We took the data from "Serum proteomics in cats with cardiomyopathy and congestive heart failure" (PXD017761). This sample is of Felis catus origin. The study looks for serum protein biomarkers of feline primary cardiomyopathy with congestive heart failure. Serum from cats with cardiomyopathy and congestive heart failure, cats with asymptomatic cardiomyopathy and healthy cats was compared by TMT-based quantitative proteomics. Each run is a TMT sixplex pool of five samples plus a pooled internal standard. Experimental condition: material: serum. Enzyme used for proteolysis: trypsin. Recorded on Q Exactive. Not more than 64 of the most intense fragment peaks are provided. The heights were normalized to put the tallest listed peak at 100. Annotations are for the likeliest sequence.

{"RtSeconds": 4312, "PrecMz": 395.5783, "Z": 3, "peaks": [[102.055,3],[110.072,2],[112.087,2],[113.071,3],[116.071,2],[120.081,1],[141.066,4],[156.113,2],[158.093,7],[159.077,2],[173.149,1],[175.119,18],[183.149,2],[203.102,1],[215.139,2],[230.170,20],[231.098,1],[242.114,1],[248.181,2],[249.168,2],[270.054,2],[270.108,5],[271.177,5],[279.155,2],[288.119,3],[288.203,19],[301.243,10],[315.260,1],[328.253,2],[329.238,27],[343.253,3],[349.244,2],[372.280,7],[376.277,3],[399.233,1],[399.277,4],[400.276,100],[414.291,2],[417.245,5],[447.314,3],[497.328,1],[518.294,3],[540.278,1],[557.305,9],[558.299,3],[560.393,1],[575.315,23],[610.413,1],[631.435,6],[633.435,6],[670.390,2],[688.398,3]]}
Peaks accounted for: 175.119 y1 +R, 288.203 y2 +L, 417.245 y3 +E, 518.294 y4 +T, 575.315 y5 +G, 688.398 y6 +L, 329.238 b1 +(tmt)-V, 400.276 b2 +A, 497.328 b3 +P, 610.413 b4 +L, 158.093 y1-NH3, 271.177 y2-NH3, 399.233 y3-H2O, 557.305 y5-H2O, 279.155 y5-H2O++, 670.390 y6-H2O, 301.243 a1, 372.280 a2, 141.066 int GT-H2O, 159.077 int GT, 203.102 int TE-CO, 231.098 int TE, 270.108 int GTE-H2O, 288.119 int GTE, 102.055 Imm-E, 112.087 Imm-R-NH3, 230.170 cleaved tag
Call: (tmt)-VAPLGTELR
How sure: almost certain, 99%
Formula: C50[13C]4H94N13[15N]O15; Precursor error: +0.3 ppm; Matched intensity: 83%; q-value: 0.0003; Protein match: Apolipoprotein A-I (APOA1, A0ABI7YH13); Measured neutral mass: 1183.713 Da; Residues the ladder does not order: none